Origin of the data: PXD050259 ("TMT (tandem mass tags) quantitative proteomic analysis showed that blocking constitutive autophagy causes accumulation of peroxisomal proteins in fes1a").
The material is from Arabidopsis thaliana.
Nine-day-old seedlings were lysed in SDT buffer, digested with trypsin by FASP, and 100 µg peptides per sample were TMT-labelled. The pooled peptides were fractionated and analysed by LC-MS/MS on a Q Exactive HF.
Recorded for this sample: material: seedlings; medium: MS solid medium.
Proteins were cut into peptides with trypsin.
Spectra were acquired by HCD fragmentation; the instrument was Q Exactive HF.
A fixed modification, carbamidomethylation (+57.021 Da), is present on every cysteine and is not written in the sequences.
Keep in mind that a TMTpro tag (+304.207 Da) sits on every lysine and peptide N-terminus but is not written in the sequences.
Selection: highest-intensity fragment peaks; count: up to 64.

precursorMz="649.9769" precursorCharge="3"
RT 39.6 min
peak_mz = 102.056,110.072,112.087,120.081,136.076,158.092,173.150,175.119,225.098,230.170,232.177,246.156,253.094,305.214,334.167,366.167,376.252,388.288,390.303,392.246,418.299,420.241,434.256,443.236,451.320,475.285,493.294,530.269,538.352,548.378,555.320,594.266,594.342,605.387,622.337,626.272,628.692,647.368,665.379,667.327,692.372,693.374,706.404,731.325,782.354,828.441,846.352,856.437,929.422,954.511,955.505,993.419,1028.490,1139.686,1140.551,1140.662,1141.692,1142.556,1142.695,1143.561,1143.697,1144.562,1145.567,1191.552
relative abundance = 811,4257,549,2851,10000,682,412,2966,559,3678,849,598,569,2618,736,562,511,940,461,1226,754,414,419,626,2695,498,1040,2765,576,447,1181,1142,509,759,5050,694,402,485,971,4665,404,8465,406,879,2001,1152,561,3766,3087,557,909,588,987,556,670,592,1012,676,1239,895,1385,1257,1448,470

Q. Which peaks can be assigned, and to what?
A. 102.056 imm(E); 110.072 imm(H); 112.087 imm(R-NH3); 120.081 imm(F); 136.076 imm(Y); 158.092 y1-NH3; 175.119 y1; 225.098 internal HS; 246.156 y2; 253.094 internal DH; 305.214 whole tag; 334.167 y6-CH4SO^2; 366.167 y6^2; 392.246 b1; 443.236 y4-CH4SO; 475.285 b2-H2O; 493.294 b2; 530.269 y5-CH4SO; 594.266 y5; 594.342 a3; 622.337 b3; 665.379 a4; 667.327 y6-CH4SO; 693.374 b4; 731.325 y6; 782.354 y7-CH4SO; 828.441 a5; 846.352 y7; 856.437 b5; 929.422 y8-CH4SO; 955.505 b6; 993.419 y8; 1028.490 y9-CH4SO; 1191.552 y10-CH4SO

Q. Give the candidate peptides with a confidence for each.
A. STEAYVFDHSNM(+15.99)AR
Confidence in the match: confident, 99%

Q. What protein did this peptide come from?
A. Puromycin-sensitive aminopeptidase (MPA1, Q8H0S9), residues 677 to 690 (other genes whose proteins hold it: 5).